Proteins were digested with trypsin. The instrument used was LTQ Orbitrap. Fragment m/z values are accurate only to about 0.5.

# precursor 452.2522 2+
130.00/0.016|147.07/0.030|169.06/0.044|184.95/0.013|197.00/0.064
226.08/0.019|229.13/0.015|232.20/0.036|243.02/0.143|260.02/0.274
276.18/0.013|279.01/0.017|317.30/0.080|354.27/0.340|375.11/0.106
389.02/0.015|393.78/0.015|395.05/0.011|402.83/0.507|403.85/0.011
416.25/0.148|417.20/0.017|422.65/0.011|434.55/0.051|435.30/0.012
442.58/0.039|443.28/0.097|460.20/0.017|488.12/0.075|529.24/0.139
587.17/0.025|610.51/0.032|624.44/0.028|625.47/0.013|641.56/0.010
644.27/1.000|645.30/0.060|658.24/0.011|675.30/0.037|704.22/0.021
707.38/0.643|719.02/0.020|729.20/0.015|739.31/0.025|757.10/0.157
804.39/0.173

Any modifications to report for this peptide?
Yes. Mods: carbamidomethylation on C2.

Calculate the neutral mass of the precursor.
Subtract 1.00728 from the m/z and multiply the result by 2: 902.490 Da.

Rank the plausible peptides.
VC(cam)GVIVEK (99%)

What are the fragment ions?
{"147.07": "y1", "232.20": "a2", "243.02": "b2-17", "260.02": "b2", "317.30": "b3", "375.11": "y3", "402.83": "y7^2", "416.25": "b4", "417.20": "b4 M+1", "443.28": "precursor-18^2", "488.12": "y4", "529.24": "b5", "587.17": "y5", "644.27": "y6", "645.30": "y6 M+1", "739.31": "b7-18", "757.10": "b7", "804.39": "y7"}

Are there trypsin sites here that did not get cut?
Zero.

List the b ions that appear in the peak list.
b2, b3, b4, b5 and b7.